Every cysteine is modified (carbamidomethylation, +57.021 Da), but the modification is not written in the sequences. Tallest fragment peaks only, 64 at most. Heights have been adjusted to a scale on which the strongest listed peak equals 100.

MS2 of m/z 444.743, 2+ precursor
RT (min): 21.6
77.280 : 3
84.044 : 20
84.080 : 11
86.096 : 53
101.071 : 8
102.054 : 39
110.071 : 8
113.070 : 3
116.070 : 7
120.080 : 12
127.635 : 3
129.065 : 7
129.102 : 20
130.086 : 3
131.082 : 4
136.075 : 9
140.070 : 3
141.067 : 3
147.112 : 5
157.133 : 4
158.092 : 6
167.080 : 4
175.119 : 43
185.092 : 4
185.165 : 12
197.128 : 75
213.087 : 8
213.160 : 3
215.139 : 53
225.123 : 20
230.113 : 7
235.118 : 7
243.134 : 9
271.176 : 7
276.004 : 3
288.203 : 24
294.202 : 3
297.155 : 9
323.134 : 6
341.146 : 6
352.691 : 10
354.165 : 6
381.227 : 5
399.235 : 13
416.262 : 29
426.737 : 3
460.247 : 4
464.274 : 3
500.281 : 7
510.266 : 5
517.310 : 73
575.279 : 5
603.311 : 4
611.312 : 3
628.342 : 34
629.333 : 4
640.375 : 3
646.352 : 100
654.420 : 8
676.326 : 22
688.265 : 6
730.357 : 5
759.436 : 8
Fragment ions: 175.119 -> y1 +R, 288.203 -> y2 +I, 416.262 -> y3 +Q, 517.310 -> y4 +T, 646.352 -> y5 +E, 759.436 -> y6 +L, 243.134 -> b2 +EL, 158.092 -> y1-17, 271.176 -> y2-17, 399.235 -> y3-17, 500.281 -> y4-17, 628.342 -> y5-18, 225.123 -> b2-18, 354.165 -> b3-18, 102.054 -> a1, 215.139 -> a2, 230.113 -> int. TQ, 84.044 -> immonium E-18, 86.096 -> immonium L/I, 101.071 -> immonium Q
Match: ELETQIR
Est. probability: 50%
Close rivals: ELETQLR, 50%
Mass alone cannot separate the I and L versions.

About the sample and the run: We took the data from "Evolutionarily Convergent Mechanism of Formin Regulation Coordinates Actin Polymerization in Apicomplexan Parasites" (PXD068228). The sample derives from Toxoplasma gondii ME49. The peptides come from proteins digested with trypsin. Note that the instrument was Orbitrap Eclipse.